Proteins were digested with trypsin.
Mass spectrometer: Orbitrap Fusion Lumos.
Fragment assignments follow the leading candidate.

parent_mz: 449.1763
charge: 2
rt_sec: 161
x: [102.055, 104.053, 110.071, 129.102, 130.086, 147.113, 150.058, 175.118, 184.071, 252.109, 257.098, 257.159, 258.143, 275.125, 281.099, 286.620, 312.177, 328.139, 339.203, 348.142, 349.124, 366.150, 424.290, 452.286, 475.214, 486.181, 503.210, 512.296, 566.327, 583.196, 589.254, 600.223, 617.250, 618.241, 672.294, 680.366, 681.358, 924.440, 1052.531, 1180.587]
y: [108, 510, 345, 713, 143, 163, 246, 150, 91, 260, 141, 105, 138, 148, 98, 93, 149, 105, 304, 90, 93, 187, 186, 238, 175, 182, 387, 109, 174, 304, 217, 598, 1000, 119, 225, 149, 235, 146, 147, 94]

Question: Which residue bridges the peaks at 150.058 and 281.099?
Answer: Spacing 131.041 -> methionine (M), residue mass 131.040.

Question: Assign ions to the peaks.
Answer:
617.250,b5
600.223,b5-NH3
104.053,imm. M
503.210,b4
110.071,imm. H
252.109,b4(2+)
150.058,y1
589.254,a5
366.150,b3
486.181,b4-NH3
475.214,a4
275.125,int. HH
281.099,y2
349.124,b3-NH3
348.142,b3-H2O

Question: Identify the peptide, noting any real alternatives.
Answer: NNHHNMM
Probability correct: 95%
Next best: none

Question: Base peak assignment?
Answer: The m/z 617.250 peak is b5, meaning the first 5 residues (NNHHN), charge 1+.

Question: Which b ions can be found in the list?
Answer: b3, b4 and b5.

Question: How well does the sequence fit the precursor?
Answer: Calc. m/z 449.1763, error -0.1 ppm.